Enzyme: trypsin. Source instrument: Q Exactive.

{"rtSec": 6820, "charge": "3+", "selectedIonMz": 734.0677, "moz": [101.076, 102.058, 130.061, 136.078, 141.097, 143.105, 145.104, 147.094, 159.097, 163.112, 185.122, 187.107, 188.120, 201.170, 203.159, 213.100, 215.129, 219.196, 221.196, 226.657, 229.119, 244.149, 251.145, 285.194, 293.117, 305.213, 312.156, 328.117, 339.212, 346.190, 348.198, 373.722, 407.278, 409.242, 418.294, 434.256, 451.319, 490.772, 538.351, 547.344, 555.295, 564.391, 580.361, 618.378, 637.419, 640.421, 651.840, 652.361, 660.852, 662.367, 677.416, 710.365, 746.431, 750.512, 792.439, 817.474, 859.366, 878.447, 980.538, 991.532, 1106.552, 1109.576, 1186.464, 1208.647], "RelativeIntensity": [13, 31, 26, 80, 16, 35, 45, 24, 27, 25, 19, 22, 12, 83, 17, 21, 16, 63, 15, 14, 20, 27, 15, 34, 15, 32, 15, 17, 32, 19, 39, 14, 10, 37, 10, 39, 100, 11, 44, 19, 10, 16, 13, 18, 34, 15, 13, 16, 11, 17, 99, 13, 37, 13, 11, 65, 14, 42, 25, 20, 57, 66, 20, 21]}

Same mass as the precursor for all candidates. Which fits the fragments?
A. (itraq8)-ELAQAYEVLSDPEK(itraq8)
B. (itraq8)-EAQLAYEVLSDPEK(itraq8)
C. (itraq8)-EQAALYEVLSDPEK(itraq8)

A; (itraq8)-ELAQAYEVLSDPEK(itraq8).

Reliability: confident, 99%
Marked peaks:
136.078: Imm-Y
305.213: intact tag
339.212: y3++
434.256: b1
451.319: y1
547.344: b2
580.361: y2
618.378: b3
677.416: y3
746.431: b4
792.439: y4
817.474: b5
980.538: b6
1109.576: b7
1208.647: b8